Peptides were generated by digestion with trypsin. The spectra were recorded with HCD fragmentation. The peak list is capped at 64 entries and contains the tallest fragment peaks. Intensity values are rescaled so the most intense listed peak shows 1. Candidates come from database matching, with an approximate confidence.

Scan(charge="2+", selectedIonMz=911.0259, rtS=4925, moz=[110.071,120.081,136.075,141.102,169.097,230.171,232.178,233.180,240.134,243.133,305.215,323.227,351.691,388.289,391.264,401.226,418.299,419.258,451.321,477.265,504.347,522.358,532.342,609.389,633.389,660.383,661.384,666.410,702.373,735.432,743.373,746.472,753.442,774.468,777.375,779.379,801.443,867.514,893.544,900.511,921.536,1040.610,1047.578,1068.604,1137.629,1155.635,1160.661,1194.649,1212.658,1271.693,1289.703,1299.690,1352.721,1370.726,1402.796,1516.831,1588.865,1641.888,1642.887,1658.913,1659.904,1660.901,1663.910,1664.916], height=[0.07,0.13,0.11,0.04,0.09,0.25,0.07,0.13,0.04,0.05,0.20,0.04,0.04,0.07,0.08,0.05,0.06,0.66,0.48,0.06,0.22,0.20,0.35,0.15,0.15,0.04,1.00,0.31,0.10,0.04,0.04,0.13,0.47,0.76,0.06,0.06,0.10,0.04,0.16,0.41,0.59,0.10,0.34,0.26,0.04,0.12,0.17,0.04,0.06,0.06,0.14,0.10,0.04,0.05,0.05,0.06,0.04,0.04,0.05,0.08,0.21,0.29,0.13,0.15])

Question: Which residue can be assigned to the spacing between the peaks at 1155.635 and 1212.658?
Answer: The residue mass of glycine (G) is 57.021, which matches the gap of 57.023.

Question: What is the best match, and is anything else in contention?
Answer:
- [TMTpro]-NIELFFSGSAK[TMTpro] (99%)

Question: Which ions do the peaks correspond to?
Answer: 661.384 [b3]; 774.468 [b4]; 419.258 [b1]; 921.536 [b5]; 451.321 [y1]; 753.442 [y5]; 900.511 [y6]; 532.342 [b2]; 1047.578 [y7]; 666.410 [y4]; 1068.604 [b6]; 504.347 [a2]; 305.215 [whole tag]; 522.358 [y2]; 1160.661 [y8]; 893.544 [a5]; 609.389 [y3]; 633.389 [a3]; 1289.703 [y9]; 120.081 [imm F]; 746.472 [a4]; 1155.635 [b7]; 1040.610 [a6]; 1299.690 [b9]; 391.264 [a1]; 1212.658 [b8]; 1271.693 [y9-H2O]; 1402.796 [y10]; 1370.726 [b10]; 243.133 [internal IE]; 735.432 [y5-H2O]; 1352.721 [b10-H2O]; 1194.649 [b8-H2O]; 1137.629 [b7-H2O]